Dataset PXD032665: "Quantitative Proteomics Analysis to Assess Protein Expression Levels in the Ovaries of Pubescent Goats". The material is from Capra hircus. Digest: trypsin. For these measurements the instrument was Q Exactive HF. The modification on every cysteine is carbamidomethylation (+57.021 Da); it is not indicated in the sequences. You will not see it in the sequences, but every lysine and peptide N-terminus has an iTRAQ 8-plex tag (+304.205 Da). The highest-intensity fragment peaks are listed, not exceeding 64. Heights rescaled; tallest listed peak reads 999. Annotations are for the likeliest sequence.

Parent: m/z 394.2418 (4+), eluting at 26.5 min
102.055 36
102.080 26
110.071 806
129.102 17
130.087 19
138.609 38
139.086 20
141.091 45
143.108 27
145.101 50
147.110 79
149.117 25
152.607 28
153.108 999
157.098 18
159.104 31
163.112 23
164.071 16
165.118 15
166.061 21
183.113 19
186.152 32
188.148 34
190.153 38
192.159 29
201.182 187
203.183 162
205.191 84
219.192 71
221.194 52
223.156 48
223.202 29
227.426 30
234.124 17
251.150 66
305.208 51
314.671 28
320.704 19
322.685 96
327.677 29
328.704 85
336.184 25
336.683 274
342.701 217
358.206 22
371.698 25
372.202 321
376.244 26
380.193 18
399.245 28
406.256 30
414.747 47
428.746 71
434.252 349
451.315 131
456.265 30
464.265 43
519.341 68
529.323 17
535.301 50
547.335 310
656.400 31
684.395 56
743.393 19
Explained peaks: y(1) +K 451.32, b(1) +E 434.25, b(2) +T 535.30, b(3)(2+) +H 336.68, b(4) +A 743.39, b(4)(2+) 372.20, b(5)(2+) +I 428.75, b(6)(2+) +A 464.27, b(3)-H2O(2+) 327.68, a(1) 406.26, immonium E 102.06, immonium H 110.07
Rank 1: ETHAIAPVK
Posterior probability: 0.99
Modifications: only the fixed ones; Molecular formula: C57[13C]14H120N18[15N]2O19; Calculated mass: 1572.9449 Da; Mass error: -4.3 ppm; Bonds covered: 7 of 8; Stretches of unproven order: P7-V8